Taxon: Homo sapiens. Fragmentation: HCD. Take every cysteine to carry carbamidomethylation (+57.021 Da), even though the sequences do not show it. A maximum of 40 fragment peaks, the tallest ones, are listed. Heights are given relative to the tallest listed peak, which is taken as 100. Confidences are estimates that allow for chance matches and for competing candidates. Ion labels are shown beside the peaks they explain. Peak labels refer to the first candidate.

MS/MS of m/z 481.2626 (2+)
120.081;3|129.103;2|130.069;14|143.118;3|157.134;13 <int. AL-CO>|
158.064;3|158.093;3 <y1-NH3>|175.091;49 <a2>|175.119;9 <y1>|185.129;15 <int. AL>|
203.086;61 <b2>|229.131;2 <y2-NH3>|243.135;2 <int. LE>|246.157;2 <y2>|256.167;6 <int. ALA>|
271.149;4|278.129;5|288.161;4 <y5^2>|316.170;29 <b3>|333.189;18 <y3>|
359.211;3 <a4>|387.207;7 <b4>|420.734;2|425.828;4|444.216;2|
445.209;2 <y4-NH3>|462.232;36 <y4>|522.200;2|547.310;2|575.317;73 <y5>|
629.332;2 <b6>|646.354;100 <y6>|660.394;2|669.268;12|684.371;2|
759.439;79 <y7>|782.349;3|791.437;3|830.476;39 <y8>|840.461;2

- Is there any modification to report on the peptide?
  No modification to report.

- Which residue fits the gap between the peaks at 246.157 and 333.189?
  That is a gap of 87.032, so it matches serine (S) (residue mass 87.032).

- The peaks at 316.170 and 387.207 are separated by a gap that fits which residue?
  The gap is 71.037, which matches alanine (A), residue mass 71.037.

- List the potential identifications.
  MALALESAR (very high, 99%)

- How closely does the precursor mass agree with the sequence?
  Using the theoretical m/z of 481.2604, one obtains an error of +4.6 ppm.

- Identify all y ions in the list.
  y1, y2, y3, y4, y5, y6, y7 and y8.

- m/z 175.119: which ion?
  The peak at m/z 175.119 comes from y1, that is, the last residue (R), charge 1+.

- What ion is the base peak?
  Ion y6 is the peak at m/z 646.354: the last 6 residues (ALESAR), charge 1+.